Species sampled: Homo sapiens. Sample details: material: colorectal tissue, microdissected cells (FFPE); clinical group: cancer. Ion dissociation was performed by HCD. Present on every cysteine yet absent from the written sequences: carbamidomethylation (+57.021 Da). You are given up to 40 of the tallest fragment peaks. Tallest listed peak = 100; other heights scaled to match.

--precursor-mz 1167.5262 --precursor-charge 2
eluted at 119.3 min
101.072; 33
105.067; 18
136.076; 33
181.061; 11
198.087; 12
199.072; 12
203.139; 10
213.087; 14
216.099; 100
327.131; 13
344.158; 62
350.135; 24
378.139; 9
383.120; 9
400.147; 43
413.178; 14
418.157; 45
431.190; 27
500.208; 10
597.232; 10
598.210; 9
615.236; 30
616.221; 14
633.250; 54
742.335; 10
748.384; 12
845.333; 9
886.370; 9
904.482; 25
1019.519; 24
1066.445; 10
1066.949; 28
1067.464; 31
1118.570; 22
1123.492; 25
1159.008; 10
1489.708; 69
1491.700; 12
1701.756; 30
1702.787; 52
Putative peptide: SQQSSDPDPNCVDRPVEGYLA
Probability: 0.99
Modified residues: only the fixed ones | Formula: C96H148N28O38S | Intensity explained: 73% | Backbone bonds with an ion: 10 of 20 | From protein: Lactotransferrin (LTF, P02788) | Protein's organism: Homo sapiens
Assigned peaks: 101.072 is immonium Q; 136.076 is immonium Y; 198.087 is b2-H2O; 199.072 is b2-NH3; 203.139 is y2; 213.087 is internal DP; 216.099 is b2; 327.131 is b3-NH3; 344.158 is b3; 350.135 is internal EGY; 413.178 is b4-H2O; 418.157 is internal QSSD; 431.190 is b4; 500.208 is b5-H2O; 615.236 is b6-H2O; 616.221 is b6-NH3; 633.250 is b6; 742.335 is internal PNCVDR; 748.384 is y7; 845.333 is b8; 904.482 is y8; 1019.519 is y9; 1066.445 is b19++; 1118.570 is y10; 1159.008 is p-NH3++; 1489.708 is y13; 1701.756 is y15